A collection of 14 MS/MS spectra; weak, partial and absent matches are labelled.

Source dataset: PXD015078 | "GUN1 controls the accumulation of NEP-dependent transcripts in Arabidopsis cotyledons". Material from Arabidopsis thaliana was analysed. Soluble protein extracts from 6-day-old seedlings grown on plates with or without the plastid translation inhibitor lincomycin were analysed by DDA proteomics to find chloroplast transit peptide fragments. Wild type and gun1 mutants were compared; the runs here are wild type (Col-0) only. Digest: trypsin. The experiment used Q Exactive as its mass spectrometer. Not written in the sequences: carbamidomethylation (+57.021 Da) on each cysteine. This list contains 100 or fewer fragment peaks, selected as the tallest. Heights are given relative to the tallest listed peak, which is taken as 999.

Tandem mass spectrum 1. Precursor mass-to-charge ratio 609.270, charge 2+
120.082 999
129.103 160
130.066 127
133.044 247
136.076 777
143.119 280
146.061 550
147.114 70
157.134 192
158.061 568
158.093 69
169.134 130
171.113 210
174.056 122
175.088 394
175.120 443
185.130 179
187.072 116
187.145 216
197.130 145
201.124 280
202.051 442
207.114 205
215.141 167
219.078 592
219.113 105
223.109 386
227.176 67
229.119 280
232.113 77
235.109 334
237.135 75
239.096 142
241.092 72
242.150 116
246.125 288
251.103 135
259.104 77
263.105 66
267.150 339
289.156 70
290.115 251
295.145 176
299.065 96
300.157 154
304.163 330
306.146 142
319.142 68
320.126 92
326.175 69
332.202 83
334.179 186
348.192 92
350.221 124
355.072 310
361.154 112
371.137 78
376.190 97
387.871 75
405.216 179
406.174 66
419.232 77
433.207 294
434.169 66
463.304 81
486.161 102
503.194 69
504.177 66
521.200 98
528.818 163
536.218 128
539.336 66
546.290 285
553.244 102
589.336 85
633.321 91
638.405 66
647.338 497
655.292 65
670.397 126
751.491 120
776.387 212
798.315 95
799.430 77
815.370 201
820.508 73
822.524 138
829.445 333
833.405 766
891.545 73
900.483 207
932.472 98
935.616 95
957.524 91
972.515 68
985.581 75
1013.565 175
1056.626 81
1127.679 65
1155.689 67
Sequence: no confident match

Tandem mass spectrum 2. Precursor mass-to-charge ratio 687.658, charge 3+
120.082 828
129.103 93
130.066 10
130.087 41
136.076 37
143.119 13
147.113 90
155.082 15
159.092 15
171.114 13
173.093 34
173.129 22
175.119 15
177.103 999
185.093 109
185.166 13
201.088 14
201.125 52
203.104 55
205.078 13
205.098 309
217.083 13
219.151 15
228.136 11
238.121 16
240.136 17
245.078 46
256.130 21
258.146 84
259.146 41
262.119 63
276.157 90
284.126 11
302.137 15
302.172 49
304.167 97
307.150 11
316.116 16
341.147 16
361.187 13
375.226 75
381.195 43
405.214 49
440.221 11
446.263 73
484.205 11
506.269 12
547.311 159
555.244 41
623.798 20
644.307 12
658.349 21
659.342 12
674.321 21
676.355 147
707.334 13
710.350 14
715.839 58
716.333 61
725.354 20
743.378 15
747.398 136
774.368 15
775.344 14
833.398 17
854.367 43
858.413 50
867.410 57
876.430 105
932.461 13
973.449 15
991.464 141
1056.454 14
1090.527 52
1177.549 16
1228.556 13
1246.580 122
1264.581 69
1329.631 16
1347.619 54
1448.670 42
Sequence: no confident match

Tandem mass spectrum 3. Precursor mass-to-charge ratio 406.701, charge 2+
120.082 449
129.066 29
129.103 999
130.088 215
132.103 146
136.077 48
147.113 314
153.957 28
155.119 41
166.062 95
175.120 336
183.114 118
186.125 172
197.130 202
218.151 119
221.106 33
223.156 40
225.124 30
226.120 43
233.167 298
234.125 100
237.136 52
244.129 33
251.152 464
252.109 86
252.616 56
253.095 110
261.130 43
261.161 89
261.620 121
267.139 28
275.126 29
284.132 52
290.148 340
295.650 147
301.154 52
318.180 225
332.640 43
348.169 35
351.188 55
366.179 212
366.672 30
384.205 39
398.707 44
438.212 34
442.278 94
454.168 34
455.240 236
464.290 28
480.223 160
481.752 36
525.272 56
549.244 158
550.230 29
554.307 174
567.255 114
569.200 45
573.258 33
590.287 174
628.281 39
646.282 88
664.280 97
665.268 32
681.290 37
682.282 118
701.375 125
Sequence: LHDNSNL, probability 75%; or another sequence or form, probability 25%
Peak identities:
- y1, 132.103
- b2, 251.152
- b3, 366.179
- b4, 480.223
- b5, 567.255
- b5(2+), 284.132
- y6-NH3, 682.282
- b3-H2O, 348.169
- b5-H2O, 549.244
- b5-NH3, 550.230
- b5-H2O(2+), 275.126
- b6-NH3(2+), 332.640
- a2, 223.156
- HDNS internal, 454.168

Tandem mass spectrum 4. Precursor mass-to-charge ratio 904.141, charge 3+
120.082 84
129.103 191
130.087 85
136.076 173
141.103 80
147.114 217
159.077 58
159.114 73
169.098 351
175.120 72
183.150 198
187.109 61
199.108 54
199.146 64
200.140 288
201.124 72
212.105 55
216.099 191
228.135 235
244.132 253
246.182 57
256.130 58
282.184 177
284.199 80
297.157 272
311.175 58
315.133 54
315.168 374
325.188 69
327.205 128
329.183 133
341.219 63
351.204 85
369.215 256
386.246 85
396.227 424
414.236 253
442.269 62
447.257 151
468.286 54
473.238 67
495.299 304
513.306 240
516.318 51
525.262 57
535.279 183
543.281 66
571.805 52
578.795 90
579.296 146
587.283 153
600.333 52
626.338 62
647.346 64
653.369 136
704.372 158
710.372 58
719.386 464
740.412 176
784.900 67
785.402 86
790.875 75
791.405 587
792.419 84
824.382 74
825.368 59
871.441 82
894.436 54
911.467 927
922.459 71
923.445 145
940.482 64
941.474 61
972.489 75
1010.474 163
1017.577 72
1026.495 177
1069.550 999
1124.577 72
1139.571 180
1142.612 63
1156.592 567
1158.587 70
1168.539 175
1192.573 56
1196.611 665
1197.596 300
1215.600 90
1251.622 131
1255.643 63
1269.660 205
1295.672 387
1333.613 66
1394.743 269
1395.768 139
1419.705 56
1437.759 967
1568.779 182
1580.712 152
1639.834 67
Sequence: no confident match

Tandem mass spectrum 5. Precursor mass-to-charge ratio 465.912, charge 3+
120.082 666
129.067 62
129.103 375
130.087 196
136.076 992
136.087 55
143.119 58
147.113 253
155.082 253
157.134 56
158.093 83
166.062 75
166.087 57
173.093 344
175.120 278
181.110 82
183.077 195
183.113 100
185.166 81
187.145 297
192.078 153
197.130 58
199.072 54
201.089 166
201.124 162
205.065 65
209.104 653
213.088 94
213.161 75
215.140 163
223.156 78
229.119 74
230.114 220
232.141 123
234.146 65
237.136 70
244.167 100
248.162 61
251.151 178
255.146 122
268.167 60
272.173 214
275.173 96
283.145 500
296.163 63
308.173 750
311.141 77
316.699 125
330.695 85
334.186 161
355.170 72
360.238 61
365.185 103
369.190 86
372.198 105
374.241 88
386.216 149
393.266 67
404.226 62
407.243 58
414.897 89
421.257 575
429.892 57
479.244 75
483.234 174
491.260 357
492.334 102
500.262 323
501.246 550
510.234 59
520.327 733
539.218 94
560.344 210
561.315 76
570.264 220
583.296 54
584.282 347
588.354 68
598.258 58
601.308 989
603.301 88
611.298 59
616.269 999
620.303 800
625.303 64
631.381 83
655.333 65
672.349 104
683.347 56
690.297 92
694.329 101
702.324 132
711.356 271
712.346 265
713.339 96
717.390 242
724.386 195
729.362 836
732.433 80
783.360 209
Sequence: unassigned

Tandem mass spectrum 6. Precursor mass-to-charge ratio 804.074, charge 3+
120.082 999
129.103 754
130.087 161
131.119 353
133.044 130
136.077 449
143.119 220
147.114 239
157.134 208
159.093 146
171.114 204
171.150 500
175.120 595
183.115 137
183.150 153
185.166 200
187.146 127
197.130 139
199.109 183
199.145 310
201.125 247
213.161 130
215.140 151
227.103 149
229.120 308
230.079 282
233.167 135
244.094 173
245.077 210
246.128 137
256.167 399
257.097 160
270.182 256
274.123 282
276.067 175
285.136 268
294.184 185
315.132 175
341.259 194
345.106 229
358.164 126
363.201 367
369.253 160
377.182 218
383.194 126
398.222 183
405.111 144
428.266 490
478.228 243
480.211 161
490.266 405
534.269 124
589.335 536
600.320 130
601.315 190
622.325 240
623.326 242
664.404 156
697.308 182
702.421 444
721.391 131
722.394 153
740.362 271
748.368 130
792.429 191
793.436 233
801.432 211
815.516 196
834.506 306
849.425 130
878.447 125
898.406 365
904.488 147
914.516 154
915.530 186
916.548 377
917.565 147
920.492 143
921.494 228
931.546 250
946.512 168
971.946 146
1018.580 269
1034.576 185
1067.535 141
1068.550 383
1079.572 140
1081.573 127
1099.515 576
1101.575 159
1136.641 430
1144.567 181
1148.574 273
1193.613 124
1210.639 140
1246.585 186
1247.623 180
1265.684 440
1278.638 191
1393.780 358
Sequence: unknown

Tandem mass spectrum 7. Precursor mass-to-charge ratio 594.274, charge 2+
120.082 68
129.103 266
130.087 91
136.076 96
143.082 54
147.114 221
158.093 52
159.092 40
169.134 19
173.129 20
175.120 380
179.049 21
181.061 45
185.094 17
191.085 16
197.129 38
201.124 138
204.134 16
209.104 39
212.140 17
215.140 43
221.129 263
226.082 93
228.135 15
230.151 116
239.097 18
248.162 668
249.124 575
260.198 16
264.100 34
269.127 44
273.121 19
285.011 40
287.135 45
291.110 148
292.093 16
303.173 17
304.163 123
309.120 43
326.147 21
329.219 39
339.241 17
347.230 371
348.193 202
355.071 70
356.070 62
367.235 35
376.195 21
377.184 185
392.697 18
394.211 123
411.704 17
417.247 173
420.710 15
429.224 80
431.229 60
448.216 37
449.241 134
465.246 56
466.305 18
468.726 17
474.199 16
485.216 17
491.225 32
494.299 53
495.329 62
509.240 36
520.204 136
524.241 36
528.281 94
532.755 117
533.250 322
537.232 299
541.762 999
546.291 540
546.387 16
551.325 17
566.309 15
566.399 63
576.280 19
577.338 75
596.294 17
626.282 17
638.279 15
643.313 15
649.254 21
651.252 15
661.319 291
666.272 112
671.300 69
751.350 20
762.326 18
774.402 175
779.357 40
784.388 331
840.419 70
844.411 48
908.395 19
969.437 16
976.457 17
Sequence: none found

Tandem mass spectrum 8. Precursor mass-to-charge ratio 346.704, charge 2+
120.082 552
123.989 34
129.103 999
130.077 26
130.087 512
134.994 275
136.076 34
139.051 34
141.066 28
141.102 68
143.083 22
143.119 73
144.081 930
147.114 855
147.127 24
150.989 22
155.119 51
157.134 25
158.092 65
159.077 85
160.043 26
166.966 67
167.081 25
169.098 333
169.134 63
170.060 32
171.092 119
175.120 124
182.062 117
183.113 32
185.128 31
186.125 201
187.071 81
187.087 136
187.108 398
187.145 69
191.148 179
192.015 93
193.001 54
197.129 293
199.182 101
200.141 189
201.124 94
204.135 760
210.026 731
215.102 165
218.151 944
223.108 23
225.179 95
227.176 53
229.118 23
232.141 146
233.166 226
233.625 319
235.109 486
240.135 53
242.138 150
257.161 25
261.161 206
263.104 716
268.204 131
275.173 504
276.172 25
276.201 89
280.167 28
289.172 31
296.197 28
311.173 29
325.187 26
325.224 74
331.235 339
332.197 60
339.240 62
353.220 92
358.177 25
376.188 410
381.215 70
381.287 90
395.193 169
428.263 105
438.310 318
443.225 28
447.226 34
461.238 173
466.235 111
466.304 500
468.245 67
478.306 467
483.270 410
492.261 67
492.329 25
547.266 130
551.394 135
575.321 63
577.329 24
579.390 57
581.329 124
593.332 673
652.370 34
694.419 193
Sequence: unassigned

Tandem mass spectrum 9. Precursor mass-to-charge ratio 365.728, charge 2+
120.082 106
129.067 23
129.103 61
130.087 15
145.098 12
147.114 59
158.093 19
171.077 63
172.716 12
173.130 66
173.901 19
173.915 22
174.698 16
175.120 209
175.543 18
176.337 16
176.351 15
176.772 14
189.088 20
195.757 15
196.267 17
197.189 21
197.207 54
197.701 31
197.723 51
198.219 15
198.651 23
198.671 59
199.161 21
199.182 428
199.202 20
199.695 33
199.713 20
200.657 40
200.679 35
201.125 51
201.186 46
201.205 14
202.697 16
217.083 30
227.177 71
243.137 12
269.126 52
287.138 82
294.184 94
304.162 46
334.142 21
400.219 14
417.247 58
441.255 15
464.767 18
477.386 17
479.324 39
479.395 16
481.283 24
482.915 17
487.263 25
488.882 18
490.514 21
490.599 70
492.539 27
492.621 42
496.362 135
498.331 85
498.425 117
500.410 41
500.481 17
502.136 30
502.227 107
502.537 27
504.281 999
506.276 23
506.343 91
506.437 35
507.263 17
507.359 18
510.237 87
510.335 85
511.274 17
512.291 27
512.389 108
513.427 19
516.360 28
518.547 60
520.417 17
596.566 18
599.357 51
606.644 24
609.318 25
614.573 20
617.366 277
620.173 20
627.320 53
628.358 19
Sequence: LISQAAK, probability 55%; or another sequence or form, probability 45%
Peak identities:
- y1, 147.114
- y4, 417.247
- y5, 504.281
- y6, 617.366
- b2, 227.177
- y1-H2O, 129.103
- y1-NH3, 130.087
- y2-NH3, 201.125
- y4-NH3, 400.219
- y6-H2O, 599.357
- a2, 199.182
- SQA-H2O internal, 269.126
- SQA internal, 287.138

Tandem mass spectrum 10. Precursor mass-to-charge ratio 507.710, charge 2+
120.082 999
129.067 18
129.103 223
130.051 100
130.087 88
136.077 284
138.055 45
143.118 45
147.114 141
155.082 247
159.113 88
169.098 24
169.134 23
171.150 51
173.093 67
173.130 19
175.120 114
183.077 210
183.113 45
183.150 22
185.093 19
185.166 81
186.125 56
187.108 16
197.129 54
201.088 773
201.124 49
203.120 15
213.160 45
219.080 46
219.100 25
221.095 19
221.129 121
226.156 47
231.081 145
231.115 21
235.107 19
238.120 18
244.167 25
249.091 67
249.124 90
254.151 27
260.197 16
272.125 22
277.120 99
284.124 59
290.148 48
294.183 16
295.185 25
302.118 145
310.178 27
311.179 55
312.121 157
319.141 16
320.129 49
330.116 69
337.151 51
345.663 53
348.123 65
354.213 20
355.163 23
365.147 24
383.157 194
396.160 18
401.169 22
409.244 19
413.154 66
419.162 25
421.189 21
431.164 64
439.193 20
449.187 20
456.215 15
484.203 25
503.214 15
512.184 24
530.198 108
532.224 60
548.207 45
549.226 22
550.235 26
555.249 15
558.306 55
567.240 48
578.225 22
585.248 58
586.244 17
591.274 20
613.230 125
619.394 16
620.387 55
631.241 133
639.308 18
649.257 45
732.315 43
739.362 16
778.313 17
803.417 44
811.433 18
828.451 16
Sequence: EAEAM(ox)TFEA, probability 70%; or another sequence or form, probability 30%
Peak identities:
- y2, 219.100
- b2, 201.088
- b4, 401.169
- b5, 548.207
- b6, 649.257
- b2-H2O, 183.077
- b3-H2O, 312.121
- b4-H2O, 383.157
- b5-H2O, 530.198
- b6-H2O, 631.241
- b7-H2O, 778.313
- a2, 173.093
- AEA internal, 272.125
- AM(ox)T-H2O internal, 302.118
- AM(ox)T internal, 320.129
- EAM(ox)-H2O internal, 330.116
- EAM(ox) internal, 348.123
- M(ox)TF internal, 396.160
- AEAM(ox) internal, 419.162
- imm F, 120.082

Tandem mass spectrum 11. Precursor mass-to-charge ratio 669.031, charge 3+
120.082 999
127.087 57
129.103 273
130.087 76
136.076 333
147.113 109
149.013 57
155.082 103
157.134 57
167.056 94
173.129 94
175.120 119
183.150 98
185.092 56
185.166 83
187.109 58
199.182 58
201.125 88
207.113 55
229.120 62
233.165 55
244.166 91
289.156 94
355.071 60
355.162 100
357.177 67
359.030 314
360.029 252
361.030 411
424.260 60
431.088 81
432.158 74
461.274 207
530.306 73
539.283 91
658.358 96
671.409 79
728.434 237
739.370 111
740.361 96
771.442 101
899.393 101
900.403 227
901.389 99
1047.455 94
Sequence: no confident match

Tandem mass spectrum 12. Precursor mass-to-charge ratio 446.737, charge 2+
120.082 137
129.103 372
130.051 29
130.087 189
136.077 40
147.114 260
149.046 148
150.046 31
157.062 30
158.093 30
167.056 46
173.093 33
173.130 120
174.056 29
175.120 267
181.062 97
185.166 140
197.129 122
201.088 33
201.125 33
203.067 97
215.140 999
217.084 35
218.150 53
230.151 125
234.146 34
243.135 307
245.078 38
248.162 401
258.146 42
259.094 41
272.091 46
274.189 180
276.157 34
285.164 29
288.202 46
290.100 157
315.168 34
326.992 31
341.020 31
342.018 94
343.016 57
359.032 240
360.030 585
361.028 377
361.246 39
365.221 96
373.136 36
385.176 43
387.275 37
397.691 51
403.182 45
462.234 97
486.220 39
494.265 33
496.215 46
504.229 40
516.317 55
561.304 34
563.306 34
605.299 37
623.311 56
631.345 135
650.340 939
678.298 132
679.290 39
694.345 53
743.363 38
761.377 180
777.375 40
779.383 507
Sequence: LESDSLTK, probability 90%
Theoretical neutral mass: 891.4549 Da
Matched intensity: 53%
Order taken from the database: D4-S5
Peak identities:
- y1, 147.114
- y2, 248.162
- y3, 361.246
- y5, 563.306
- y6, 650.340
- y7, 779.383
- b2, 243.135
- y1-H2O, 129.103
- y1-NH3, 130.087
- y2-H2O, 230.151
- y7-H2O, 761.377
- a2, 215.140
- SL-CO internal, 173.130
- SL internal, 201.125
- SD internal, 203.067
- ES internal, 217.084
- SDS-H2O internal, 272.091
- SDS internal, 290.100
- SDSL internal, 403.182

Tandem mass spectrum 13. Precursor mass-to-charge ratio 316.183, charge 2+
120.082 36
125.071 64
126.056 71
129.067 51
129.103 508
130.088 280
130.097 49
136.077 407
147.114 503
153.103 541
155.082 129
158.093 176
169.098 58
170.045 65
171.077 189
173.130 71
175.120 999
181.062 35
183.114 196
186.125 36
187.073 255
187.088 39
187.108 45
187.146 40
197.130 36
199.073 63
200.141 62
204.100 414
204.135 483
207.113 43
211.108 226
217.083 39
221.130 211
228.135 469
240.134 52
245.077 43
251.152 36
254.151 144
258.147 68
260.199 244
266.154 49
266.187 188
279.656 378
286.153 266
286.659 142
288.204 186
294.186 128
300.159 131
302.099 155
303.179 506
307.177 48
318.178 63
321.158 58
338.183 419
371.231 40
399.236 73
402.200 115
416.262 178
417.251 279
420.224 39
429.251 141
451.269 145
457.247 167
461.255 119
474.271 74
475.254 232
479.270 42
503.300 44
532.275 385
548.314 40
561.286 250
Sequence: not identified

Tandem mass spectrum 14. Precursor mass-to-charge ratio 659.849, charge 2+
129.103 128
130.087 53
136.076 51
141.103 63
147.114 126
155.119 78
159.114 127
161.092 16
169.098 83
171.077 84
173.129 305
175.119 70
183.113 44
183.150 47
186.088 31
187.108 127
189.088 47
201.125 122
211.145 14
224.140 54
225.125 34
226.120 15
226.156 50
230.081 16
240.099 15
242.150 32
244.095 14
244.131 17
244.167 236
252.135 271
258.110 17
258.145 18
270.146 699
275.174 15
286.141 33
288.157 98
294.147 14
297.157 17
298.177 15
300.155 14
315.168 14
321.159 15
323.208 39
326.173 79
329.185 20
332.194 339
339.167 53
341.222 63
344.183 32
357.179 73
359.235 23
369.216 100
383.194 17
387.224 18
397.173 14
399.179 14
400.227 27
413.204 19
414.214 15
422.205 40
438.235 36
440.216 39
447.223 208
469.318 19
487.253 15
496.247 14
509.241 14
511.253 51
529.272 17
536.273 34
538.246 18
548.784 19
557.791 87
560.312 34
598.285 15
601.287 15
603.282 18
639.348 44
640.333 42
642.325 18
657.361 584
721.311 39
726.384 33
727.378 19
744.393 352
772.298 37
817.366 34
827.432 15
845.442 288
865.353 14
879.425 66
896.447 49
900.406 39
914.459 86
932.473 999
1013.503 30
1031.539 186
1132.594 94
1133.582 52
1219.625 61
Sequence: VSTVSTSPIDGQK, probability 90%
Theoretical neutral mass: 1317.6776 Da
Matched intensity: 74%
Order taken from the database: none
Peak identities:
- y1, 147.114
- y2, 275.174
- y3, 332.194
- y4, 447.223
- y5, 560.312
- y6, 657.361
- y6(2+), 329.185
- y7, 744.393
- y8, 845.442
- y9, 932.473
- y10, 1031.539
- y11, 1132.594
- y12, 1219.625
- b2, 187.108
- b3, 288.157
- b4, 387.224
- y1-H2O, 129.103
- y1-NH3, 130.087
- y2-NH3, 258.145
- y3-NH3, 315.168
- y6-H2O, 639.348
- y6-NH3, 640.333
- y7-H2O, 726.384
- y8-H2O, 827.432
- y8-H2O(2+), 414.214
- y9-H2O, 914.459
- y11-H2O(2+), 557.791
- b2-H2O, 169.098
- b3-H2O, 270.146
- b4-H2O, 369.216
- a2, 159.114
- ST-CO internal, 161.092
- ST-H2O internal, 171.077
- TV-CO internal, 173.129
- TV-H2O internal, 183.113
- PI-CO internal, 183.150
- GQ internal, 186.088
- ST internal, 189.088
- TV internal, 201.125
- PI internal, 211.145
- TSP internal, 286.141
- SPI internal, 298.177
- PID internal, 326.173
- PIDG internal, 383.194
- SPID internal, 413.204
- PIDGQ internal, 511.253